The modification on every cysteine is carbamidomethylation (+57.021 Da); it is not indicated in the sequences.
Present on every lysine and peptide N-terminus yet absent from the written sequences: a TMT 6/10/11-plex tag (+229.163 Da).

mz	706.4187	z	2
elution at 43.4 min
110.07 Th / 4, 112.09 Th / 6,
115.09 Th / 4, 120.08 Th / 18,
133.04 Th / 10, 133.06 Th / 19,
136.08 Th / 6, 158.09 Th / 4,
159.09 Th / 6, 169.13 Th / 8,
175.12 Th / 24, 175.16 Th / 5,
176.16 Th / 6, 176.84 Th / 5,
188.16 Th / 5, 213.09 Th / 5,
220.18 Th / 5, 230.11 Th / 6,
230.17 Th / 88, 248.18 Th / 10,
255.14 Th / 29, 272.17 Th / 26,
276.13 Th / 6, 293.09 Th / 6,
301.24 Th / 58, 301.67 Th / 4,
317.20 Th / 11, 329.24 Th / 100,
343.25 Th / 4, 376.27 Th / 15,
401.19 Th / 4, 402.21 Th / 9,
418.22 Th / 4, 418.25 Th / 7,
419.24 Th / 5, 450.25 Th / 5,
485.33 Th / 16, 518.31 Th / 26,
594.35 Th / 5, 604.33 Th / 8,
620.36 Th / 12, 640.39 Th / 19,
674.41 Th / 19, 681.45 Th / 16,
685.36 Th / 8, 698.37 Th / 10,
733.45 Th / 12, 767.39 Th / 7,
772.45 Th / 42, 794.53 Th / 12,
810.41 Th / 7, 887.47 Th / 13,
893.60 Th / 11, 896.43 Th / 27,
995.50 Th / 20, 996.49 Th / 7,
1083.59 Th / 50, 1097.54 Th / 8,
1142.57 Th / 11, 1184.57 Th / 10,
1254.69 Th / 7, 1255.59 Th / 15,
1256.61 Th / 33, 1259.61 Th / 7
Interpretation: VPVDGVVVWGR - firm
Modifications: only the fixed ones | Formula: C63[13C]4H107N16[15N]O16 | Monoisotopic mass: 1410.8186 Da | Precursor mass error: +3.0 ppm | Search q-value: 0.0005 | Residues whose order the peaks leave open: P2-V3, G5-V8, W9-G10
Fragment annotation:
110.07 Th / 4 <?>, 112.09 Th / 6 <imm(R-NH3)>,
115.09 Th / 4 <?>, 120.08 Th / 18 <?>,
133.04 Th / 10 <?>, 133.06 Th / 19 <?>,
136.08 Th / 6 <?>, 158.09 Th / 4 <y1-NH3>,
159.09 Th / 6 <imm(W)>, 169.13 Th / 8 <?>,
175.12 Th / 24 <y1>, 175.16 Th / 5 <?>,
176.16 Th / 6 <?>, 176.84 Th / 5 <?>,
188.16 Th / 5 <?>, 213.09 Th / 5 <?>,
220.18 Th / 5 <?>, 230.11 Th / 6 <?>,
230.17 Th / 88 <intact tag>, 248.18 Th / 10 <?>,
255.14 Th / 29 <?>, 272.17 Th / 26 <?>,
276.13 Th / 6 <?>, 293.09 Th / 6 <?>,
301.24 Th / 58 <a1>, 301.67 Th / 4 <?>,
317.20 Th / 11 <?>, 329.24 Th / 100 <b1>,
343.25 Th / 4 <?>, 376.27 Th / 15 <?>,
401.19 Th / 4 <y3-NH3>, 402.21 Th / 9 <?>,
418.22 Th / 4 <y3>, 418.25 Th / 7 <?>,
419.24 Th / 5 <?>, 450.25 Th / 5 <?>,
485.33 Th / 16 <?>, 518.31 Th / 26 <?>,
594.35 Th / 5 <?>, 604.33 Th / 8 <?>,
620.36 Th / 12 <?>, 640.39 Th / 19 <b4>,
674.41 Th / 19 <?>, 681.45 Th / 16 <?>,
685.36 Th / 8 <?>, 698.37 Th / 10 <?>,
733.45 Th / 12 <?>, 767.39 Th / 7 <?>,
772.45 Th / 42 <y7>, 794.53 Th / 12 <?>,
810.41 Th / 7 <?>, 887.47 Th / 13 <y8>,
893.60 Th / 11 <?>, 896.43 Th / 27 <?>,
995.50 Th / 20 <?>, 996.49 Th / 7 <?>,
1083.59 Th / 50 <y10>, 1097.54 Th / 8 <?>,
1142.57 Th / 11 <?>, 1184.57 Th / 10 <?>,
1254.69 Th / 7 <?>, 1255.59 Th / 15 <?>,
1256.61 Th / 33 <?>, 1259.61 Th / 7 <?>

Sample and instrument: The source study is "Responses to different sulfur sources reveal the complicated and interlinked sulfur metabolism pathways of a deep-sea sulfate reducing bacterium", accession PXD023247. The sample under study is from Oceanidesulfovibrio marinus. Sample conditions: run type: fraction series; strain: CS1; material: cells. Proteins were subjected to digestion with trypsin. These are HCD spectra acquired on Q Exactive Plus.